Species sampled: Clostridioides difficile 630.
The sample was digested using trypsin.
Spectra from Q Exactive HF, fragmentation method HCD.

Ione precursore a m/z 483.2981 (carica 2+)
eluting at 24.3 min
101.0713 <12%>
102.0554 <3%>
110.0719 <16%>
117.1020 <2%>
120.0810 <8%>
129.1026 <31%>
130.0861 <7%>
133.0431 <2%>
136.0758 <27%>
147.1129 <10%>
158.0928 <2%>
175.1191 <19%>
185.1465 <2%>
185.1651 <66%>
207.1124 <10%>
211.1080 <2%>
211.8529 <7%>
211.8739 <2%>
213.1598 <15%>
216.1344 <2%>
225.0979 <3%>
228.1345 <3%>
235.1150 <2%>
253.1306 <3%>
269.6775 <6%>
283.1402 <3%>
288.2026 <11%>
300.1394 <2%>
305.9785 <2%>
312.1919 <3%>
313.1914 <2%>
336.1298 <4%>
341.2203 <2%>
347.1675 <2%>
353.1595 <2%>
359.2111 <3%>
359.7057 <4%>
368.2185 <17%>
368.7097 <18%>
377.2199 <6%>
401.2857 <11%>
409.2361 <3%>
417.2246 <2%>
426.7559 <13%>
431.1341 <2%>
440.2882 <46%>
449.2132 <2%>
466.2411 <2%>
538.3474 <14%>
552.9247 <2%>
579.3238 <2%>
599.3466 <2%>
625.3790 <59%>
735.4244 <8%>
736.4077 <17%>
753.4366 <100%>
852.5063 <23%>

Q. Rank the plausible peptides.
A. IVQSHLIR - secure

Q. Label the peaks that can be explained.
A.
101.0713 → immonium Q
110.0719 → immonium H
158.0928 → y1-17
175.1191 → y1
185.1651 → a2
213.1598 → b2
225.0979 → int. SH
228.1345 → int. VQ
269.6775 → y4^2
288.2026 → y2
313.1914 → y5^2
341.2203 → b3
353.1595 → int. QSH
368.2185 → y6-18^2
368.7097 → y6-17^2
377.2199 → y6^2
401.2857 → y3
426.7559 → y7^2
466.2411 → int. QSHL
538.3474 → y4
625.3790 → y5
735.4244 → y6-18
736.4077 → y6-17
753.4366 → y6
852.5063 → y7

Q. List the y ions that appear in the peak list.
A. y1, y2, y3, y4, y5, y6 and y7.